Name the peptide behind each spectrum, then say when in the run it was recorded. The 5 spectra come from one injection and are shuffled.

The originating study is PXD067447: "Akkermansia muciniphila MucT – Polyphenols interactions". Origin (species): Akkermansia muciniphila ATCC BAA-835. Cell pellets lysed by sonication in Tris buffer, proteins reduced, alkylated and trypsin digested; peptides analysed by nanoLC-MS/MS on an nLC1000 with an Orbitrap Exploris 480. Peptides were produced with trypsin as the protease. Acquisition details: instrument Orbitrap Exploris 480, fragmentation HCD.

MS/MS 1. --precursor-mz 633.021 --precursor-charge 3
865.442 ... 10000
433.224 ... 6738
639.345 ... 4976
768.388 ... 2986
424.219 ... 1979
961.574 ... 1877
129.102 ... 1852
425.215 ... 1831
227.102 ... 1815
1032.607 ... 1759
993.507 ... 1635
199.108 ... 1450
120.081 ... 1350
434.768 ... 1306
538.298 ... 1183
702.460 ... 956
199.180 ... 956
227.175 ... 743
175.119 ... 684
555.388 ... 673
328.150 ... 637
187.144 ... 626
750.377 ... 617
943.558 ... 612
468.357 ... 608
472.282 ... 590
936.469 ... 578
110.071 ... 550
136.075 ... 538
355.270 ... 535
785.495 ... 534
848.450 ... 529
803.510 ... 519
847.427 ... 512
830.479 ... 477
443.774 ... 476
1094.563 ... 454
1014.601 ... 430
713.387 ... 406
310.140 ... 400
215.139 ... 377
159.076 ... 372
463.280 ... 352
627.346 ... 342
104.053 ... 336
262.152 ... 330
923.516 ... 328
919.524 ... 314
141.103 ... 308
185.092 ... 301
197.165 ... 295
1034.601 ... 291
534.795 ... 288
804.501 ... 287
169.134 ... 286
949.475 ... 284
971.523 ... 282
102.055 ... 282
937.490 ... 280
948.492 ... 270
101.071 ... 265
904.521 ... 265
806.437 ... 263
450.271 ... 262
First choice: KLILSFTTGAPETLYSR
Est. probability: 0.99
Close rivals: -
Ion assignments: 102.06 Imm-E; 120.08 Imm-F; 136.08 Imm-Y; 159.08 internal-TG; 169.13 b3-H2O²⁺; 175.12 y1; 187.14 internal-TL-CO; 199.11 internal-PE-CO; 199.18 internal-LI-CO; 215.14 internal-TL; 227.10 internal-PE; 227.18 internal-LI; 262.15 y2; 310.14 internal-PET-H2O; 328.15 internal-PET; 355.27 b3; 424.22 y7-H2O²⁺; 425.22 y3; 433.22 y7²⁺; 443.77 b8-H2O²⁺; 468.36 b4; 472.28 b9-H2O²⁺; 538.30 y4; 555.39 b5; 627.35 precursor-NH3³⁺; 639.35 y5; 702.46 b6; 750.38 y6-H2O; 768.39 y6; 785.50 b7-H2O; 803.51 b7; 847.43 y7-H2O; 865.44 y7; 936.47 y8; 943.56 b9-H2O; 961.57 b9; 993.51 y9; 1014.60 b10-H2O; 1032.61 b10; 1094.56 y10
Recorded at 33.4 min

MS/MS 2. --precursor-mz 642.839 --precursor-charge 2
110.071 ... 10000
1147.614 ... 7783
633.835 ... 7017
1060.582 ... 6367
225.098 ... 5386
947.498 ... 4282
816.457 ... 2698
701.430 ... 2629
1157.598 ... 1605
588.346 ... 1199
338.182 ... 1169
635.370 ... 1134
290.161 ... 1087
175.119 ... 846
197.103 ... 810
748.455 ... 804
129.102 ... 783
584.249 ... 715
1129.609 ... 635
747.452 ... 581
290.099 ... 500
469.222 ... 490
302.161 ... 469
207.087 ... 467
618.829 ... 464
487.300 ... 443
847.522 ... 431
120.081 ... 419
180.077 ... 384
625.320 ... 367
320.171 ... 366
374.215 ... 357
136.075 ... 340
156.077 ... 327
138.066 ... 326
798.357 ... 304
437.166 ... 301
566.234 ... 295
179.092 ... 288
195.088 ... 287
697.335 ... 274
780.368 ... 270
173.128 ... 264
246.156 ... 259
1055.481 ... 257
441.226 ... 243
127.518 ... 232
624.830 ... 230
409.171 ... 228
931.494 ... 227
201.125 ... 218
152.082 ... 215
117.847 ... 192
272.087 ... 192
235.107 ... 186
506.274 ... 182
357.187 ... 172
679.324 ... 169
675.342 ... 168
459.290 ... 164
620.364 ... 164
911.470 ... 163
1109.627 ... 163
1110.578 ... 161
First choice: HSLMDLTLQAR
Est. probability: 0.99
Close rivals: -
Ion assignments: 110.07 Imm-H; 173.13 internal-SL-CO; 175.12 y1; 197.10 a2; 201.13 internal-SL; 207.09 b2-H2O; 225.10 b2; 246.16 y2; 320.17 b3-H2O; 338.18 b3; 357.19 y3-NH3; 374.22 y3; 441.23 a4; 469.22 b4; 487.30 y4; 566.23 b5-H2O; 584.25 b5; 588.35 y5; 633.84 precursor-H2O²⁺; 679.32 b6-H2O; 697.34 b6; 701.43 y6; 780.37 b7-H2O; 816.46 y7; 911.47 b8; 947.50 y8; 1060.58 y9; 1129.61 y10-H2O; 1147.61 y10
Recorded at 28.7 min

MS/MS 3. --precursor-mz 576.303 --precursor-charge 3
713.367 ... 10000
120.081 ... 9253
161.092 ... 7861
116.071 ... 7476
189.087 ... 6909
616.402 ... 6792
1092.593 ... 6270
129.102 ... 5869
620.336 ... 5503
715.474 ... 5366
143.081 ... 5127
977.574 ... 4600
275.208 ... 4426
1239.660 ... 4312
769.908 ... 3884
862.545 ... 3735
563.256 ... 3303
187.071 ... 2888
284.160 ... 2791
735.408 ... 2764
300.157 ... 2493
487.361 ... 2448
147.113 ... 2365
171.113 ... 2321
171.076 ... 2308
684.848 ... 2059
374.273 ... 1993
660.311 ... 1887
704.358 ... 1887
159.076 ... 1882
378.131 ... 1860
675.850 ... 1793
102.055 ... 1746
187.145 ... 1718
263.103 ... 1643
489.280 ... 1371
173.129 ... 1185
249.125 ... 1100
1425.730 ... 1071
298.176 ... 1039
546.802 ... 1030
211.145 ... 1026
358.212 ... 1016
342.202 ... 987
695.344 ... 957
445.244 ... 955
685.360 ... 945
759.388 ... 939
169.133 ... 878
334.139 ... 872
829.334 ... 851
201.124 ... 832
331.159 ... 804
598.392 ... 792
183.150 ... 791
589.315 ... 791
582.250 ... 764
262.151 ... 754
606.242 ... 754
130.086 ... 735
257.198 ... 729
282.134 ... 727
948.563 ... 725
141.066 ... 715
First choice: STLGEFDDFVELVKK
Est. probability: 0.99
Close rivals: -
Ion assignments: 102.06 Imm-E; 120.08 Imm-F; 129.10 y1-H2O; 130.09 y1-NH3; 147.11 y1; 159.08 internal-GE-CO; 161.09 a2; 171.08 b2-H2O; 171.11 internal-LG; 187.07 internal-GE; 189.09 b2; 257.20 y2-H2O; 263.10 internal-FD; 275.21 y2; 284.16 b3-H2O; 300.16 internal-LGE; 334.14 internal-GEF; 342.20 internal-VEL; 374.27 y3; 378.13 internal-FDD; 487.36 y4; 489.28 y8²⁺; 546.80 y9²⁺; 598.39 y5-H2O; 616.40 y5; 620.34 y10²⁺; 675.85 y11-H2O²⁺; 684.85 y11²⁺; 704.36 y12-H2O²⁺; 713.37 y12²⁺; 715.47 y6; 769.91 y13²⁺; 862.55 y7; 977.57 y8; 1092.59 y9; 1239.66 y10; 1425.73 y12
Recorded at 41.6 min

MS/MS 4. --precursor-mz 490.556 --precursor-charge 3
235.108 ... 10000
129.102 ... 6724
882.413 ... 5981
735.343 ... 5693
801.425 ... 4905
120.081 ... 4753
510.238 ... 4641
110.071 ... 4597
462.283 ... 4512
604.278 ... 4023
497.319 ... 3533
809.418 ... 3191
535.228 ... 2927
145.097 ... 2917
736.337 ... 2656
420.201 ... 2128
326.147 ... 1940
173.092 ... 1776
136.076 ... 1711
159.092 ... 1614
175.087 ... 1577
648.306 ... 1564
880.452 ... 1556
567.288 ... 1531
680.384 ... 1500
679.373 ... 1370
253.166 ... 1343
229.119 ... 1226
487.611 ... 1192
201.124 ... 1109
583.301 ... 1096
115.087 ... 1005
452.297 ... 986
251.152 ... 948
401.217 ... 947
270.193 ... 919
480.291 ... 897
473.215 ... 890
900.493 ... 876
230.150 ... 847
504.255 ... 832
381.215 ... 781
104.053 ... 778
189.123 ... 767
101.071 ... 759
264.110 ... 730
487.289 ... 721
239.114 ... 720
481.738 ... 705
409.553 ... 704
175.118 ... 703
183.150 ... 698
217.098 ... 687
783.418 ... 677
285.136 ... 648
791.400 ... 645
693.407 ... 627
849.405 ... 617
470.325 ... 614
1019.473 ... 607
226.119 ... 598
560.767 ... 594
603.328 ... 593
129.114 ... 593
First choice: DFSTHFSLDNMR
Est. probability: 0.99
Close rivals: -
Ion assignments: 104.05 Imm-M; 110.07 Imm-H; 120.08 Imm-F; 129.11 Imm-R; 175.12 y1; 201.12 internal-SL; 235.11 a2; 239.11 internal-TH; 285.14 internal-HF; 326.15 internal-STH; 420.20 y3; 473.22 internal-FSTH; 510.24 y8²⁺; 535.23 y4; 560.77 y9²⁺; 604.28 y10²⁺; 648.31 y5; 735.34 y6; 882.41 y7; 1019.47 y8
Probable second peptide in the scan: LDLTKVPTVNGWK/3 at m/z 490.95, with 229.12 b2; 504.26 y4; 603.33 y5; 801.43 y7; 900.49 y8
Recorded at 30.6 min

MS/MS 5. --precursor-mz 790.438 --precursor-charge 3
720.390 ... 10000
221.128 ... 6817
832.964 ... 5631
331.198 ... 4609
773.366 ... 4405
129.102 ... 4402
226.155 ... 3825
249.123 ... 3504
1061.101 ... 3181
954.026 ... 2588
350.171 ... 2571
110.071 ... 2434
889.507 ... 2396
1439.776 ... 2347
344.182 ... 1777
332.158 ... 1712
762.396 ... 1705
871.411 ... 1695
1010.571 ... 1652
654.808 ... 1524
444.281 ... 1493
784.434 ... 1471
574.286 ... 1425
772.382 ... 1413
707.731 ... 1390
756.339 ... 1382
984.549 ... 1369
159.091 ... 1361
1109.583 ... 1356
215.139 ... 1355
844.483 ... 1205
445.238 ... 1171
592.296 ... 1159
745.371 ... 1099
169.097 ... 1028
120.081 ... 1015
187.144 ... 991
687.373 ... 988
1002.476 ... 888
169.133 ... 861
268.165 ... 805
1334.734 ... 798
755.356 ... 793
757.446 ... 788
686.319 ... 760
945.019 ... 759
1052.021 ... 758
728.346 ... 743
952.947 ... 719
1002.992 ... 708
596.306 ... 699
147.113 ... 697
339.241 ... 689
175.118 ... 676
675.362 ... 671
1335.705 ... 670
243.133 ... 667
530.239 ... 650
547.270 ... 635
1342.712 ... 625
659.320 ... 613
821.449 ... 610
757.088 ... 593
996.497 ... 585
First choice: TFTLELPKPPSGEKSAIELPSK
Est. probability: 0.99
Close rivals: -
Ion assignments: 120.08 Imm-F; 129.10 y1-H2O; 147.11 y1; 187.14 internal-TL-CO; 215.14 internal-TL; 221.13 a2; 226.16 internal-PK; 243.13 internal-LE; 249.12 b2; 331.20 y3; 332.16 b3-H2O; 339.24 internal-LPK; 344.18 internal-TLE; 350.17 b3; 444.28 y4; 574.29 b5-H2O; 592.30 b5; 596.31 internal-PPSGEK; 687.37 b6-H2O; 707.73 y20³⁺; 720.39 y14²⁺; 757.45 y7; 784.43 y15²⁺; 832.96 y16²⁺; 844.48 y8; 889.51 y17²⁺; 945.02 y18-H2O²⁺; 954.03 y18²⁺; 1010.57 y19²⁺; 1061.10 y20²⁺; 1342.71 y13; 1439.78 y14
Recorded at 31.5 min